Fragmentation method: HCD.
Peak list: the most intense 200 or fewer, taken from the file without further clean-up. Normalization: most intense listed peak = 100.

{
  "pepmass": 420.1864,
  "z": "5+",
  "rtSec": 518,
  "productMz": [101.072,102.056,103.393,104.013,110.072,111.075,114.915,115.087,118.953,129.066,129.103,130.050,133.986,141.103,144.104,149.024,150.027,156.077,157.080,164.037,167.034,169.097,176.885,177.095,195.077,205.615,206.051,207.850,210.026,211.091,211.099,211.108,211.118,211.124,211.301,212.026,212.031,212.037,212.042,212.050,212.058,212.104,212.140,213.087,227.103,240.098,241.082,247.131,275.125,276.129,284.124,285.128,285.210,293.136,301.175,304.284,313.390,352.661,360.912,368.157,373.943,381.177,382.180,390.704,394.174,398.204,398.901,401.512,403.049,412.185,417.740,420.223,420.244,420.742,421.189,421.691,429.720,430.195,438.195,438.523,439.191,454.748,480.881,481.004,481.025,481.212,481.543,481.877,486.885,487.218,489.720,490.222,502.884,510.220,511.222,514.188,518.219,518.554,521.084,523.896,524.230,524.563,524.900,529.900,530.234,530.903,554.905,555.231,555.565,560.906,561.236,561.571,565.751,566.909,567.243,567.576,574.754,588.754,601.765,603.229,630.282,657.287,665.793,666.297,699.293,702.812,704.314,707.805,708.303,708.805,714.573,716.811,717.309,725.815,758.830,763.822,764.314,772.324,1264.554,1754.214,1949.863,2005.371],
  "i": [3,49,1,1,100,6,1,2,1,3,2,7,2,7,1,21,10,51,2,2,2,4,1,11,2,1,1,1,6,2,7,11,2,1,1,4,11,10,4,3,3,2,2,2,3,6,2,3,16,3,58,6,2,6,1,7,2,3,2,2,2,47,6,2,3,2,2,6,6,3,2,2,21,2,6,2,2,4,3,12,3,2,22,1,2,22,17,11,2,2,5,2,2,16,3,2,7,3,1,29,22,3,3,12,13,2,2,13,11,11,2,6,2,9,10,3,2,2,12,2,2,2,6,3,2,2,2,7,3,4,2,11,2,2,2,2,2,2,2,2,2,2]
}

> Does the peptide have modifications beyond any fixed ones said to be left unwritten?
No, none to report.

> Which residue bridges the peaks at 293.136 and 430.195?
The distance between the peaks is 137.059, which fits the residue mass of histidine (H), 137.059.

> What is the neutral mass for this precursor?
With 1.00728 as the proton mass, (m/z − 1.00728) × 5 = 2095.896 Da.

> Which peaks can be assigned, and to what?
156.077 (y1+ +H), 293.136 (y2+ +H), 430.195 (y3+ +H), 704.314 (y5+ +HH), 352.661 (y5++), 489.720 (y7++ +HH), 601.765 (y9++ +SH), 401.512 (y9+++), 665.793 (y10++ +Q), 486.885 (y11+++ +Q), 529.900 (y12+++ +E), 169.097 (b2+ +PA), 284.124 (b3+ +D), 381.177 (b4+ +P), 510.220 (b5+ +E), 275.125 (y2-H2O+), 412.185 (y3-H2O+), 657.287 (y10-NH3++), 141.103 (a2+), 213.087 (internal DP), 227.103 (internal PE), 699.293 (internal PEEQQS), 101.072 (imm. Q), 102.056 (imm. E), 110.072 (imm. H), 111.075 (imm. H M+1), 157.080 (y1+ M+1), 276.129 (y2-H2O+ M+1), 285.128 (b3+ M+1), 382.180 (b4+ M+1), 487.218 (y11+++ M+1), 490.222 (y7++ M+1), 511.222 (b5+ M+1), 530.234 (y12+++ M+1), 666.297 (y10++ M+1)

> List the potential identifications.
PADPEEQQSHHHHHHHH [99%]

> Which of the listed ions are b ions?
b2, b3, b4 and b5.